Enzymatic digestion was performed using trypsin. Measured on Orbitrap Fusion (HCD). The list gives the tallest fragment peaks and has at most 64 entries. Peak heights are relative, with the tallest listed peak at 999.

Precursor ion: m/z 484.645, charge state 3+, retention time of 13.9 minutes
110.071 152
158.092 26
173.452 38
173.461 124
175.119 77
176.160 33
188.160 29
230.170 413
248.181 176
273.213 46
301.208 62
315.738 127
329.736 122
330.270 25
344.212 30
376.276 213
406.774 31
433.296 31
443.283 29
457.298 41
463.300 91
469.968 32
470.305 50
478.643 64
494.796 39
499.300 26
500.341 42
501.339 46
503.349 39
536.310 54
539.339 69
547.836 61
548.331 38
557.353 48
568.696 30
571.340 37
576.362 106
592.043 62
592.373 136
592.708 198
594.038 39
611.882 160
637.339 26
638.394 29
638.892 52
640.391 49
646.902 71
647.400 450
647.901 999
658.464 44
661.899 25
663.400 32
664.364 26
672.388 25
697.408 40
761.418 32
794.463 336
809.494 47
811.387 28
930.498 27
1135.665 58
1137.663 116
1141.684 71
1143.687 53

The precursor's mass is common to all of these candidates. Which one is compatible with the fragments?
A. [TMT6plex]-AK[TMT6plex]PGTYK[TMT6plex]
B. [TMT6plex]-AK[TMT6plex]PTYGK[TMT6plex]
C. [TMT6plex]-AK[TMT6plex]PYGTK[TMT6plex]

Option A, [TMT6plex]-AK[TMT6plex]PGTYK[TMT6plex]. Matched b and y fragment ions: 11 for A, 8 for B and 7 for C.

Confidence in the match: 99%
Ions assigned: y1 +K[TMT6plex] 376.276, y2 +Y 539.339, y3 +T 640.391, y4 +G 697.408, y5 +P 794.463, y6++ +K[TMT6plex] 576.362, b1 +[TMT6plex]-A 301.208, b2 +K[TMT6plex] 658.464, b2++ 329.736, b4++ +PG 406.774, b5++ +T 457.298, a1 273.213, parent-H2O+++ 478.643, tag ion 230.170